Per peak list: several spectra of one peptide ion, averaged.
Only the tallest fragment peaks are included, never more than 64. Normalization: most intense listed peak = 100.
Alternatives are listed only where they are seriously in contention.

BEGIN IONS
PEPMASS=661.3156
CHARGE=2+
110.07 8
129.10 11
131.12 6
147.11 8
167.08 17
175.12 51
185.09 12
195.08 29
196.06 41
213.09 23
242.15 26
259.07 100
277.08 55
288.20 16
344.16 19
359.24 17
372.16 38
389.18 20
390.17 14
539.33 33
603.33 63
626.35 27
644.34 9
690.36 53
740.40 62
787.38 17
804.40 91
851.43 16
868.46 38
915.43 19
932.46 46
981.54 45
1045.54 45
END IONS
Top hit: EM[+15.9949]LQNSPM[+15.9949]ALR [confident]
Chemical formula: C53H92N16O19S2
Calculated monoisotopic mass: 1320.6166 Da
Matched intensity: 86%
Bond coverage: 8 of 10
From protein: 1,4-dihydroxy-2-naphthoyl-CoA synthase (menB, P0ABU0)
Location: 220-230
Protein's organism: Escherichia coli
Fragment assignments:
- internal SP-H2O, 167.08
- y1, 175.12
- internal SP, 185.09
- b2-CH4SO, 213.09
- internal LQ, 242.15
- b2-H2O, 259.07
- b2, 277.08
- y2, 288.20
- y3, 359.24
- b3-H2O, 372.16
- internal M[+15.9949]LQ, 389.18
- b3, 390.17
- y5-CH4SO, 539.33
- y5, 603.33
- y6-CH4SO, 626.35
- y6, 690.36
- y7-CH4SO, 740.40
- y7-NH3, 787.38
- y7, 804.40
- y8-CH4SO, 868.46
- y8-NH3, 915.43
- y8, 932.46
- y9-CH4SO, 981.54
- y9, 1045.54

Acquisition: The specimen is from Escherichia coli. The fragments were produced by HCD.